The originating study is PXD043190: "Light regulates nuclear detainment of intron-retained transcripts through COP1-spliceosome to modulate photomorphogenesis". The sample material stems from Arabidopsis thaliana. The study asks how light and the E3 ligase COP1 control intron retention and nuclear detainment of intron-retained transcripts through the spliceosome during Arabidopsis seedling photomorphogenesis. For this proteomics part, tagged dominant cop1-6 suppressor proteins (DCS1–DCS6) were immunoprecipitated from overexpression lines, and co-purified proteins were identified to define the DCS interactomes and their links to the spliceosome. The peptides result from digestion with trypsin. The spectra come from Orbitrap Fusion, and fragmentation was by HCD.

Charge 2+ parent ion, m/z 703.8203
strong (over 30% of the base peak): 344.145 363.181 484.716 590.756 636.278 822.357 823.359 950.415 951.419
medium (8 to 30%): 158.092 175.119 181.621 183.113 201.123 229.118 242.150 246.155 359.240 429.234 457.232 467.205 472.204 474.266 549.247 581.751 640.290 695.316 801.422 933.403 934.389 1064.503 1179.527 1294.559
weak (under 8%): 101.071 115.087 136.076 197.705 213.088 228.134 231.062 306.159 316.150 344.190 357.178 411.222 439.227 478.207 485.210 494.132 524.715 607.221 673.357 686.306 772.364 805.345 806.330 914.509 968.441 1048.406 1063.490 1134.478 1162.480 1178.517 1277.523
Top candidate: IDDLQWSADGMR
Chance of being right: 99%
Next best: n/a
Mods: none; Elemental formula: C59H91N17O21S; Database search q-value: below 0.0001; Measured neutral mass: 1405.626 Da; Order not fixed by the main ion series: I1-D2
Annotation: imm Q at 101.071; y1-NH3 at 158.092; y1 at 175.119; a2 at 201.123; b2 at 229.118; internal DD at 231.062; internal LQ at 242.150; y2 at 306.159; a3 at 316.150; b3 at 344.145; internal DLQ at 357.178; y3 at 363.181; a4 at 429.234; b4 at 457.232; internal DDLQ at 472.204; y4 at 478.207; y5 at 549.247; y6 at 636.278; prec-NH3²⁺ at 695.316; y7 at 822.357; y8 at 950.415; y9 at 1063.490; y10 at 1178.517